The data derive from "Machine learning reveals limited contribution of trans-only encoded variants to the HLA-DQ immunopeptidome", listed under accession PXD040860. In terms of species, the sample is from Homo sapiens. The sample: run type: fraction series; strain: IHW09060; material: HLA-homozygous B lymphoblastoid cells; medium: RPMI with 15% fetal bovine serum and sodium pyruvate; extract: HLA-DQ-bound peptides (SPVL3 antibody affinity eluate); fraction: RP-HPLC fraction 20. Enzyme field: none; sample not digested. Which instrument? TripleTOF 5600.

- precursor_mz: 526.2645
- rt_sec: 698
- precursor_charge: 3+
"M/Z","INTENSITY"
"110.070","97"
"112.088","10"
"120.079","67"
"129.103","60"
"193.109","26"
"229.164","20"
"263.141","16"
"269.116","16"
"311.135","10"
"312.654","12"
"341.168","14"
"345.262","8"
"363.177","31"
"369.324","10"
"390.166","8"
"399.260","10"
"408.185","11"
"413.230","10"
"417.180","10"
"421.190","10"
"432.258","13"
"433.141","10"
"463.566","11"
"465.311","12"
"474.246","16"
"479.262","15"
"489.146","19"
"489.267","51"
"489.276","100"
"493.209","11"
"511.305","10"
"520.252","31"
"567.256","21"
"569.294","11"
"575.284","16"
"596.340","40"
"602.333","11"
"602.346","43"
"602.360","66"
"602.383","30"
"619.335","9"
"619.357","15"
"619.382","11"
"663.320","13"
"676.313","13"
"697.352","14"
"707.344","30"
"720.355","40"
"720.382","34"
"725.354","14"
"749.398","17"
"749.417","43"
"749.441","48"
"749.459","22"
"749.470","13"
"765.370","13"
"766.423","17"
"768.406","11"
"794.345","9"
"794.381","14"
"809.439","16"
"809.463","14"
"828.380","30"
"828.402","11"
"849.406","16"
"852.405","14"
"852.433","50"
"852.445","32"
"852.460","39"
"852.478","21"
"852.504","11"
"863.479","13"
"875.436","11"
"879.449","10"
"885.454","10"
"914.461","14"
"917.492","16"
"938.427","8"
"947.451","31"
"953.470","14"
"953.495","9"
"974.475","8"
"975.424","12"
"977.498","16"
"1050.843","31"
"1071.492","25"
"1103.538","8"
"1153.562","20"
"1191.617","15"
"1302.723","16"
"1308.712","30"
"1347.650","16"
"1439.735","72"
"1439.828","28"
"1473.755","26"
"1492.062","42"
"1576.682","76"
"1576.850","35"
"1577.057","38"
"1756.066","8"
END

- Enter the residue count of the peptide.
  Residue count: 14.

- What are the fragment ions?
    432.258 y4
  489.276 y5 +G
  602.360 y6 +L
  749.441 y7 +F
  852.445 y8 +C
  953.495 y9 +T
  1308.712 y12 +RQA
  1439.735 y13 +M
  720.355 y13^2
  269.116 b2 +HM
  312.654 b5^2 +RQA
  725.354 b6 +T
  363.177 b6^2
  828.380 b7 +C
  975.424 b8 +F
  408.185 b3-NH3
  707.344 b6-H2O
  1071.492 b9-NH3
  697.352 a6
  520.252 parent-H2O^3
  421.190 internal-CFLG
  110.070 immonium H
  112.088 immonium R-NH3
  120.079 immonium F

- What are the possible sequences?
  HMRQATCFLGRSIG, 99%